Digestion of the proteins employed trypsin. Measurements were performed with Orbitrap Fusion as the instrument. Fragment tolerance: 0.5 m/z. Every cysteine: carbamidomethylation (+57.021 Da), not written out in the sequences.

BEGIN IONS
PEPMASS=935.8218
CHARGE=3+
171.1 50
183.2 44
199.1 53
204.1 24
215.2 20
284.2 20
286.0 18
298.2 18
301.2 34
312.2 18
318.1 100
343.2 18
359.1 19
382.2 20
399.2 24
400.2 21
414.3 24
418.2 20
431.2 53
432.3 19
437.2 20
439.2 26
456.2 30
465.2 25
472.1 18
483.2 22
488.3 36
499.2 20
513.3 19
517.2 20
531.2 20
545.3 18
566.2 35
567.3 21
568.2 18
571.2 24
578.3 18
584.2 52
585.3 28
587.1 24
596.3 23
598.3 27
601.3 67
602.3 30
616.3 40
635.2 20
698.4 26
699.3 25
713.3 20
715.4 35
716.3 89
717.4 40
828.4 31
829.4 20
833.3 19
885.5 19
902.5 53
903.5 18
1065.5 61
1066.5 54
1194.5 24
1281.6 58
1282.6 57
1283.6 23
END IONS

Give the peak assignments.
171.1 = a2; 199.1 = b2; 204.1 = y2; 298.2 = b3; 301.2 = y6++ or y3-NH3; 318.1 = y3; 399.2 = b4; 431.2 = y4; 432.3 = y4 13C; 456.2 = b5; 601.3 = y6; 602.3 = y6 13C; 715.4 = b8; 716.3 = y7; 717.4 = y7 13C; 828.4 = b9; 829.4 = b9 13C; 885.5 = y8-NH3; 902.5 = y8; 903.5 = y8 13C; 1065.5 = y9; 1194.5 = y10; 1281.6 = y11; 1282.6 = y11 13C

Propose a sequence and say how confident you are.
VVVTGMGAITPIGNTLSEYWDGLLNGK - 99%